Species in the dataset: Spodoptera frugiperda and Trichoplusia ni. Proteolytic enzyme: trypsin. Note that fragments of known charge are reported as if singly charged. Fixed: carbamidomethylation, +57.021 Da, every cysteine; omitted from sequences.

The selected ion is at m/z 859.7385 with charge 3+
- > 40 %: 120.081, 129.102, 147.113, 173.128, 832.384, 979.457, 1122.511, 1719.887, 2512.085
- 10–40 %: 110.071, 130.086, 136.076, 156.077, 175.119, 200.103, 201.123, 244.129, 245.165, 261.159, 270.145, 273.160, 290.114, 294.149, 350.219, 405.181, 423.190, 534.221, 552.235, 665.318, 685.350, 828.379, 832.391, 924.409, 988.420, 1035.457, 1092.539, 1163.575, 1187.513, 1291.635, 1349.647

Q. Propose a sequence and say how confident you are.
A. KLDEQAM[Oxidation]FLAQVAQCYLEEM[Oxidation]K (secure, 99%)

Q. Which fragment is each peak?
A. immonium F at 120.081; y1-18 at 129.102; y1-17 at 130.086; immonium Y at 136.076; y1 at 147.113; int QA at 200.103; int FL at 261.159; y2 at 294.149; y3-18 at 405.181; y3 at 423.190; y4-18 at 534.221; y4 at 552.235; y5 at 665.318; b6 at 685.350; y6 at 828.379; b7 at 832.384; y7-64 at 924.409; b8 at 979.457; y7 at 988.420; b9 at 1092.539; b10 at 1163.575; y9 at 1187.513; b11 at 1291.635

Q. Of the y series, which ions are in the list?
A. y1, y2, y3, y4, y5, y6, y7 and y9.

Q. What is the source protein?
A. Protein SDA1 (LOC118264522, A0A9R0EGZ4, Spodoptera frugiperda), residues 54 to 74 (not unique: other genes encoding it, 1).

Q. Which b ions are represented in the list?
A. b6, b7, b8, b9, b10 and b11.

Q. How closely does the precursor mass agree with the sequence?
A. The mass error is -0.9 ppm, as the calculated m/z is 859.7393.